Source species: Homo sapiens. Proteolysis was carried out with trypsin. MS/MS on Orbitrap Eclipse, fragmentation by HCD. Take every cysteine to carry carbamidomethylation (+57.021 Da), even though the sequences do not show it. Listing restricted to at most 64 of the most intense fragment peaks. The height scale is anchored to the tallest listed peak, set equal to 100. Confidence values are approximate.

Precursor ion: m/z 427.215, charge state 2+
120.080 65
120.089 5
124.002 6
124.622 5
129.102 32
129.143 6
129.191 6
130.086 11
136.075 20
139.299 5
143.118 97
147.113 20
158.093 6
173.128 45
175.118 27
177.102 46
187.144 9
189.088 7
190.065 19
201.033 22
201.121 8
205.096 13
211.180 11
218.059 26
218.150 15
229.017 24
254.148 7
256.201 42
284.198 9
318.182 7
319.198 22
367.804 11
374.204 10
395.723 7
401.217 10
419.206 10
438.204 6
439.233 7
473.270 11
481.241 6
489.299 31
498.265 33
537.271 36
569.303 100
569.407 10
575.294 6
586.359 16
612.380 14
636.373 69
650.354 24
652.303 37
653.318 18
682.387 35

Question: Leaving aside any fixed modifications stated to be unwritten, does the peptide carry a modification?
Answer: The answer is no.

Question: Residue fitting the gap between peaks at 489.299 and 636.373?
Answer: The interval measures 147.074 and matches phenylalanine (F), residue mass 147.068.

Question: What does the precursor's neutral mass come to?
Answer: Neutral mass = 2 × (m/z − 1.00728) = 852.415 Da.

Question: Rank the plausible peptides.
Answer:
1. GCFGLTAK | 99%

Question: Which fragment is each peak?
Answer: 147.113 = y1 | 218.150 = y2 | 319.198 = y3 | 489.299 = y5 | 636.373 = y6 | 218.059 = b2 | 129.102 = y1-H2O | 130.086 = y1-NH3 | 201.121 = y2-NH3 | 190.065 = a2 | 318.182 = int. FGL | 120.080 = Imm-F